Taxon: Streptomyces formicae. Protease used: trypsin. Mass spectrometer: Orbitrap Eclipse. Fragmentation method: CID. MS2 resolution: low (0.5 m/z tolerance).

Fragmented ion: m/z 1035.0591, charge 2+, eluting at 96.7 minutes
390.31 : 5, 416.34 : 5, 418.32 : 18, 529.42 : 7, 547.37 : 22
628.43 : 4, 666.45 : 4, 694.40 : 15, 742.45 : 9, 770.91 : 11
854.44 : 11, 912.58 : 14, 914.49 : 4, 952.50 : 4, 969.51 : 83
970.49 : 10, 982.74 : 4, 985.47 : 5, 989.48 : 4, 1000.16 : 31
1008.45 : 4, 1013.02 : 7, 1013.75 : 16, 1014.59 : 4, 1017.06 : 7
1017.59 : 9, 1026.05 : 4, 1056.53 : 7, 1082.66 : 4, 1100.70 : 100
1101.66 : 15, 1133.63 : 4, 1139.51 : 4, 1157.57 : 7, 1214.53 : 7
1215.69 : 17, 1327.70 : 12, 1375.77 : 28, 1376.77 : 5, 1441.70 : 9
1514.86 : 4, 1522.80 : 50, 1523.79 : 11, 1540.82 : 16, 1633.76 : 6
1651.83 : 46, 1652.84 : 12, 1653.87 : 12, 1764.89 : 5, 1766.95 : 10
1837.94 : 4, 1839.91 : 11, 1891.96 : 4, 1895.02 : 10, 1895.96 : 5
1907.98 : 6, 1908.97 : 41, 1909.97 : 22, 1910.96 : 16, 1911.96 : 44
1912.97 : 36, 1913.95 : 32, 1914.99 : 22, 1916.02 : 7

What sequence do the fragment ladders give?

For precursor m/z 1035.0591 and charge 2+: neutral mass 2068.104 Da.

From a start of water plus a proton (19.018), the y ions read from the C-terminal end:
y? 416.34: +397.32 = a gap, not read here
y? 628.43: +212.09 = maybe D + P, or L/I + V; order not shown
y? 742.45: +114.02 = N
y? 912.58: +170.13 = maybe A + V, or G + L/I; order not shown
y? 1013.75: +101.17 = T
y? 1100.70: +86.95 = S
y? 1215.69: +114.99 = D
y? 1375.77: +160.08 = C(+57.02)
y? 1522.80: +147.03 = F
y? 1651.83: +129.03 = E
From the last y ion to the intact peptide (MH+): 417.28 = L/I with the terminal +304.21

Starting from a proton (1.007), the b series reads from the N-terminus:
b1 418.32: +417.31 = L/I with the terminal +304.21
b2 547.37: +129.05 = E
b3 694.40: +147.03 = F
b4 854.44: +160.04 = C(+57.02)
b5 969.51: +115.07 = D
b6 1056.53: +87.02 = S
b7 1157.57: +101.04 = T
b8 1214.53: +56.96 = G
b9 1327.70: +113.17 = L/I
b10 1441.70: +114.00 = N
b11 1540.82: +99.12 = V
b12 1653.87: +113.05 = L/I
b13 1766.95: +113.08 = L/I
b? 1895.02: +128.07 = maybe Q, or A + G; order not shown
End of the b ladder to MH+ - H2O: 156.08 = R

That gives [TMTpro]-LEFC[Carbamidomethyl]DSTGLNVLL[gap 128.07]R; these steps do not settle the rest. L stands for leucine or isoleucine, which have the same mass.

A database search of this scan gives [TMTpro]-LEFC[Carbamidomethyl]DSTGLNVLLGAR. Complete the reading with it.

GA weighs 128.059, for the gap of 128.07.
Peptide mass: 2068.095 Da (calculated).

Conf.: very high, 99%
Peak assignments:
390.31 a1
416.34 y4
418.32 b1
547.37 b2
628.43 y6
666.45 a3
694.40 b3
742.45 y7
854.44 b4
912.58 y9
952.50 b5-NH3
969.51 b5
970.49 b5 isotope
1013.75 y10
1014.59 y10 isotope
1026.05 precursor-H2O^2+
1056.53 b6
1082.66 y11-H2O
1100.70 y11
1101.66 y11 isotope
1139.51 b7-H2O
1157.57 b7
1214.53 b8
1215.69 y12
1327.70 b9
1375.77 y13
1376.77 y13 isotope
1441.70 b10
1522.80 y14
1540.82 b11
1633.76 y15-H2O
1651.83 y15
1652.84 y15 isotope
1653.87 b12
1766.95 b13
1895.02 b15
1895.96 b15 isotope